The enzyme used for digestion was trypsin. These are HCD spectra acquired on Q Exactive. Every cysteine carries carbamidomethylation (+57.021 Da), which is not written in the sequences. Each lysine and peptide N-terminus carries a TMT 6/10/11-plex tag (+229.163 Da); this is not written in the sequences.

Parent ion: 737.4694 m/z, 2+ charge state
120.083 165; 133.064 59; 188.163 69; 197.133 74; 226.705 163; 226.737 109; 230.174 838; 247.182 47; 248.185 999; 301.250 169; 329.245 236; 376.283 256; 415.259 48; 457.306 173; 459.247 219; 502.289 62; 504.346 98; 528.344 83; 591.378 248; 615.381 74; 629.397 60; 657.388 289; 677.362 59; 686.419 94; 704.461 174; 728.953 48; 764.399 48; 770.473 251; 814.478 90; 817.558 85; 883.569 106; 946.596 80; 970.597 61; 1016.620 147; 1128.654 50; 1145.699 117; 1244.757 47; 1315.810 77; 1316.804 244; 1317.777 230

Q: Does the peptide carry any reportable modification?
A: None.

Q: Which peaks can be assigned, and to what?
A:
376.28  y1 +K
504.35  y2 +Q
591.38  y3 +S
704.46  y4 +I
817.56  y5 +I
946.60  y6 +E
1145.70  y8 +QA
329.25  b1 +V
457.31  b2 +Q
528.34  b3 +A
657.39  b4 +E
770.47  b5 +I
883.57  b6 +I
970.60  b7 +S
1128.65  y8-NH3
301.25  a1
629.40  a4
728.95  precursor-NH3++
230.17  whole tag

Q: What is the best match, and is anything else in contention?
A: {"VQAEIISQK": 0.99}

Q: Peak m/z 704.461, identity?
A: m/z 704.461 = y4; the last 4 residues (ISQK), charge 1+.

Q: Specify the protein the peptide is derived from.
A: Preprotein translocase subunit SCY1, chloroplastic (SCY1, Q38885), residues 529 to 537 (shared; other genes: 2).

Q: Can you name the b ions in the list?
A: b1, b2, b3, b4, b5, b6 and b7.